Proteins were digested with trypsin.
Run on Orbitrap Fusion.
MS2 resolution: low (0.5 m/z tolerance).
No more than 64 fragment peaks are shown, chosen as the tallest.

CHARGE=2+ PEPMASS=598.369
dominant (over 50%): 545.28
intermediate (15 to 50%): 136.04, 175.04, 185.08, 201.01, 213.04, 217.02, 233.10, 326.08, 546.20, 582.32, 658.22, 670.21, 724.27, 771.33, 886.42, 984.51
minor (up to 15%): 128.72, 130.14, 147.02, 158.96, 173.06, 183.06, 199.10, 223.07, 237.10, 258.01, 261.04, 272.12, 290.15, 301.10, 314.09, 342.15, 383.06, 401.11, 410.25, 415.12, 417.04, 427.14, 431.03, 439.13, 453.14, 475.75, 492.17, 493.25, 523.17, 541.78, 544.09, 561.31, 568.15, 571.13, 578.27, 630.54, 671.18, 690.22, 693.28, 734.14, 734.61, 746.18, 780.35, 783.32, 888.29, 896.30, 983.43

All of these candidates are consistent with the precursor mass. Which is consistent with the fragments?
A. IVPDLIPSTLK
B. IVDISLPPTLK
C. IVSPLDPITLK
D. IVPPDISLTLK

A - IVPDLIPSTLK. Matching the b and y ions to the spectrum gives 9 for A, 5 for B, 7 for C and 7 for D.

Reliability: 0.99
Fragment annotation: 147.02 [y1]; 185.08 [a2]; 213.04 [b2]; 492.17 [y9^2]; 541.78 [y10^2]; 545.28 [y5]; 546.20 [y5 M+1]; 658.22 [y6]; 771.33 [y7]; 886.42 [y8]; 983.43 [y9]